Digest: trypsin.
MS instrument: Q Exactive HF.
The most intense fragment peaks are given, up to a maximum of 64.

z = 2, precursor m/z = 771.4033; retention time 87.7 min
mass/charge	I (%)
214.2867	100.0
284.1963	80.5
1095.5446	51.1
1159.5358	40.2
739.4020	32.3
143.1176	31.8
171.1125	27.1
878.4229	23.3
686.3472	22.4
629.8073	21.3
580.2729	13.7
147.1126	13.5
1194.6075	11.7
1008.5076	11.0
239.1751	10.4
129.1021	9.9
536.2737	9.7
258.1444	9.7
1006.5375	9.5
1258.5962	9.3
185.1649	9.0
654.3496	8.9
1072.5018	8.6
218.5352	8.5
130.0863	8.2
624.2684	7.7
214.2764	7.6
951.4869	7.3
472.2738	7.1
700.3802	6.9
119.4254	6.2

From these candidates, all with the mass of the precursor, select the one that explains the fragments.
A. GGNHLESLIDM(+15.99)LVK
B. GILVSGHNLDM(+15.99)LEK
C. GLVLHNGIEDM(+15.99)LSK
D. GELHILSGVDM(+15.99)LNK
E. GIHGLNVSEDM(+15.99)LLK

B, which is GILVSGHNLDM(+15.99)LEK. Matching b and y ions: 1 for A, 12 for B, 5 for C, 1 for D and 3 for E.

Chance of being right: 0.99
Marked peaks: 284.1963 (b3) | 1095.5446 (y10-CH4SO) | 1159.5358 (y10) | 739.4020 (p-CH4SO^2+) | 143.1176 (a2) | 171.1125 (b2) | 878.4229 (y7) | 686.3472 (y12^2+) | 629.8073 (y11^2+) | 580.2729 (y10^2+) | 147.1126 (y1) | 1194.6075 (y11-CH4SO) | 1008.5076 (y9-CH4SO) | 129.1021 (y1-H2O) | 536.2737 (y4) | 258.1444 (y2-H2O) | 1006.5375 (b10) | 1258.5962 (y11) | 654.3496 (y12-CH4SO^2+) | 1072.5018 (y9) | 130.0863 (y1-NH3) | 951.4869 (y8-CH4SO) | 472.2738 (y4-CH4SO)